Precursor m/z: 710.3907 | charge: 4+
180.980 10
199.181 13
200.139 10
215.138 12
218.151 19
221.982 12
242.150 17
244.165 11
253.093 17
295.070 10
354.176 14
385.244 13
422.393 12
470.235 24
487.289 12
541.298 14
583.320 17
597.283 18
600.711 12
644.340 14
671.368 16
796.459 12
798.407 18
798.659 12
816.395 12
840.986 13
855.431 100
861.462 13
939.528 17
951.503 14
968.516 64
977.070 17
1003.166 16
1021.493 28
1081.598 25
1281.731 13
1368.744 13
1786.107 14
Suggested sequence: LGLQEGM[Oxidation]AASAIIKASTVILGTNLHDAK (confidence 90%)
Mods: oxidation on M7
Chemical formula: C123H212N34O40S
Explained intensity: 54%
Cleavages seen: 11 of 27
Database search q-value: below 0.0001
Protein's organism: Chlorobaculum tepidum
Residues whose order the peaks leave open: L1-E5, G6-A8, A9-I12, I13-A15, S16-V18, T22-N23, H25-D26, A27-K28
Peak assignments:
180.980 10 ?
199.181 13 ?
200.139 10 y2-H2O
215.138 12 ?
218.151 19 y2
221.982 12 ?
242.150 17 internal-LQ
244.165 11 ?
253.093 17 internal-HD
295.070 10 ?
354.176 14 ?
385.244 13 internal-SAII
422.393 12 ?
470.235 24 y4
487.289 12 ?
541.298 14 b5
583.320 17 y5
597.283 18 ?
600.711 12 ?
644.340 14 ?
671.368 16 ?
796.459 12 ?
798.407 18 y7
798.659 12 ?
816.395 12 b8
840.986 13 y16++
855.431 100 y8
861.462 13 ?
939.528 17 ?
951.503 14 ?
968.516 64 y9
977.070 17 ?
1003.166 16 ?
1021.493 28 ?
1081.598 25 y10
1281.731 13 ?
1368.744 13 y13
1786.107 14 ?

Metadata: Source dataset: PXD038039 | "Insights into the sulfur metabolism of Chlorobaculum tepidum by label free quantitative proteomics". Sampled organism(s): Chlorobaculum tepidum TLS. Conditions of this sample: material: whole cell lysate; time: 40 hours post incubation. The peptides come from proteins digested with trypsin. Fragmentation was done with HCD.